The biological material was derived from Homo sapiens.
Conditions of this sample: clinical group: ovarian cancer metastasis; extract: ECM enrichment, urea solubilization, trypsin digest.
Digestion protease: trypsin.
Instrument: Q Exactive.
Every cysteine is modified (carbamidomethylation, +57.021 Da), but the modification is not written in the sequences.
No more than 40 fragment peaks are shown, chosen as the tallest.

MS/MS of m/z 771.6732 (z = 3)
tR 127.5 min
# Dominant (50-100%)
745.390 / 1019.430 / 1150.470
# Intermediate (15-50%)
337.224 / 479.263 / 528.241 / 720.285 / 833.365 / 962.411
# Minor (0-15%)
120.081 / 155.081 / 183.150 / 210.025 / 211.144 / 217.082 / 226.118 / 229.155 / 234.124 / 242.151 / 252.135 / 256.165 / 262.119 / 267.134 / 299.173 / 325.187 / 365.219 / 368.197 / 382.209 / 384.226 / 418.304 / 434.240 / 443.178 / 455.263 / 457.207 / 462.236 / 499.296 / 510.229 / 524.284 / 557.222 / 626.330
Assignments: b9 (1019.430), b10 (1150.470), y7 (745.390), b8 (962.411), int PGPIN (479.263), b6 (720.285), b7 (833.365), int PGPINF (626.330), int PGPI (365.219), imm. F (120.081), int PIN (325.187), int PI-CO (183.150), b5 (557.222), int GPIN (382.209), int PTDE (443.178), int APG (226.118), int NF (262.119), int NF-CO (234.124), y2 (267.134), int TD (217.082), int PG (155.081), int PGP (252.135), int PI (211.144)
Top hit: NPTDEYLEGMMSEAPGPINFT, 0.90
Formula: C100H149N23O36S2
Precursor mass error: +0.0 ppm
Cleavages seen: 8 of 20
Observed mass: 2311.998 Da
Peptide ends: one end was not made by the enzyme